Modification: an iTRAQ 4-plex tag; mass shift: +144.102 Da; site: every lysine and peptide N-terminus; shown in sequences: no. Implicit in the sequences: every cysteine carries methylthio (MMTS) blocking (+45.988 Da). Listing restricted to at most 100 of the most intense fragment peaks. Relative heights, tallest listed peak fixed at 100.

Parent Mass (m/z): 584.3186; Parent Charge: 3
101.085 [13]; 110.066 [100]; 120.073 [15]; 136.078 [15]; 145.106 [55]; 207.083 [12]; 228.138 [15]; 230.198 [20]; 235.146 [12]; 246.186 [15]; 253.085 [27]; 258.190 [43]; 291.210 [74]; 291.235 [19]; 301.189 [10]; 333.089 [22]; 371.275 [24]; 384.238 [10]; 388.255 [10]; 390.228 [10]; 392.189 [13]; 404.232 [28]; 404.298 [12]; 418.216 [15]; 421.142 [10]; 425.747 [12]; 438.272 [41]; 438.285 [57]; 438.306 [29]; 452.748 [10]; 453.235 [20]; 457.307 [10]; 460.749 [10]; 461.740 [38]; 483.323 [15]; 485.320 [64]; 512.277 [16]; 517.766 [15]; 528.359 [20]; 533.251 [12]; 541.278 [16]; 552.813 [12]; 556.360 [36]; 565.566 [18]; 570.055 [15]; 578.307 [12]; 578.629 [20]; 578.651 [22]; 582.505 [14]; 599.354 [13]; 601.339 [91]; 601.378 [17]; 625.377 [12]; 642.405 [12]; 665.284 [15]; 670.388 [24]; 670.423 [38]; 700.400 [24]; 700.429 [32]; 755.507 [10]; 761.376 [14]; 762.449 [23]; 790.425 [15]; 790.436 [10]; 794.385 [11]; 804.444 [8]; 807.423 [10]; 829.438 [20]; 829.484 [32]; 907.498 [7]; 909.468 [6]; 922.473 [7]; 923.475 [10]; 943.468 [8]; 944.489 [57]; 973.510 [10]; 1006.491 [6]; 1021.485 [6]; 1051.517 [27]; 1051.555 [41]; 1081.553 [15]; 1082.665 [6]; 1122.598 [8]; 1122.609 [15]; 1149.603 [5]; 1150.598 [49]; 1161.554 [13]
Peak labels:
| m/z | ion |
|---|---|
| 291.210 | y1+ |
| 438.285 | y2+ |
| 601.339 | y3+ |
| 700.429 | y4+ |
| 944.489 | y6+ |
| 1081.553 | y7+ |
| 541.278 | y7++ |
| 258.190 | b1+ |
| 371.275 | b2+ |
| 485.320 | b3+ |
| 556.360 | b4+ |
| 670.388 | b5+ |
| 404.232 | b6++ |
| 922.473 | b7+ |
| 461.740 | b7++ |
| 1051.517 | b8+ |
| 1150.598 | b9+ |
| 790.436 | b6-NH3+ |
| 452.748 | b7-H2O++ |
| 453.235 | b7-NH3++ |
| 230.198 | a1+ |
| 528.359 | a4+ |
| 642.405 | a5+ |
| 1122.598 | a9+ |
| 578.307 | p-H2O+++ |
| 578.651 | p-NH3+++ |
| 136.078 | imm. Y |
Peptide: LLNANHDEVYFK
Probability correct: 0.99
Calculated mass: 1749.9294 Da | Bonds covered: 11 of 11 | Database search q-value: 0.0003 | Protein: Probable acyl-activating enzyme 18, peroxisomal (AAE18, Q84P17) | Taxon: Arabidopsis thaliana | Measured neutral mass: 1749.934 Da

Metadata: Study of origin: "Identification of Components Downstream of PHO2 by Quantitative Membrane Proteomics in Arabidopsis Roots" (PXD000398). The sample was taken from Arabidopsis thaliana. The study searched for proteins downstream of the ubiquitin-conjugating enzyme PHO2 in Arabidopsis roots. It used iTRAQ-labelled quantitative membrane proteomics, comparing wild type and the pho2 mutant under two phosphate growth conditions, with SCX-fractionated replicate sets. Recorded for this sample: material: root; fraction: SCX fraction 48. Digestion protease: trypsin. The peptides were measured on TripleTOF 5600.